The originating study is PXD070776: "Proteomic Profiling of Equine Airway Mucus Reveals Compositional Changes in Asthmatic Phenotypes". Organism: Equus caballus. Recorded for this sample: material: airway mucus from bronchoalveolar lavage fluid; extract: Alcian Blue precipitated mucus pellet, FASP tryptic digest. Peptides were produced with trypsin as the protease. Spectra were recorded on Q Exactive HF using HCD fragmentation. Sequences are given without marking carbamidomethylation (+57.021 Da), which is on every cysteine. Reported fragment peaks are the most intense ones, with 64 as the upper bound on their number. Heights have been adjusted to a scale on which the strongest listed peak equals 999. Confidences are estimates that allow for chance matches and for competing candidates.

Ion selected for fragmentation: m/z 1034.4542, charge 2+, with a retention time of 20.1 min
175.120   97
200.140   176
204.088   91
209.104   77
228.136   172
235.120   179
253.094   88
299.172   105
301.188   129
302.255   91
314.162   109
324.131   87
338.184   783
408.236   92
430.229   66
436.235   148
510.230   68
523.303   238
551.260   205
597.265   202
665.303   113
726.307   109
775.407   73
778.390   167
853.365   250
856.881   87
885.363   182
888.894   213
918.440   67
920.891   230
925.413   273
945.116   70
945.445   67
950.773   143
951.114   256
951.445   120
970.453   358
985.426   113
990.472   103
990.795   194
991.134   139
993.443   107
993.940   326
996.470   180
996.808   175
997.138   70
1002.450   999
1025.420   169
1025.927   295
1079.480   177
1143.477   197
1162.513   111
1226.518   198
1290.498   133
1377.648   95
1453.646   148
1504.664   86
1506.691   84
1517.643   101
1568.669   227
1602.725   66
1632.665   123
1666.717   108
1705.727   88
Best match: NIAHDNLM[+15.9949]AM[+15.9949]AQESGDYR - 0.99
Formula: C83H130N26O32S2 | Calculated mass: 2066.8786 Da | Mass error: +7.4 ppm | Explained intensity: 62% | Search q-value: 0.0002 | Organism: Equus caballus | Measured neutral mass: 2066.894 Da
Fragment assignments: y1 at 175.120, a2 at 200.140, b2 at 228.136, b3 at 299.172, internal AHD at 324.131, y2 at 338.184, a4 at 408.236, b4 at 436.235, y4 at 510.230, b5 at 551.260, y5 at 597.265, b6 at 665.303, y6 at 726.307, b7 at 778.390, y15-CH4SO²⁺ at 853.365, y15²⁺ at 885.363, y16-CH4SO²⁺ at 888.894, y16²⁺ at 920.891, b8 at 925.413, b9 at 996.470, parent-CH4SO²⁺ at 1002.450, parent-NH3²⁺ at 1025.927, y10-CH4SO at 1079.480, b10 at 1143.477, y11-CH4SO at 1226.518, y11 at 1290.498, b13-H2O at 1453.646, y13 at 1517.643, y14-CH4SO at 1568.669, y14 at 1632.665, b16-CH4SO at 1666.717, y15-CH4SO at 1705.727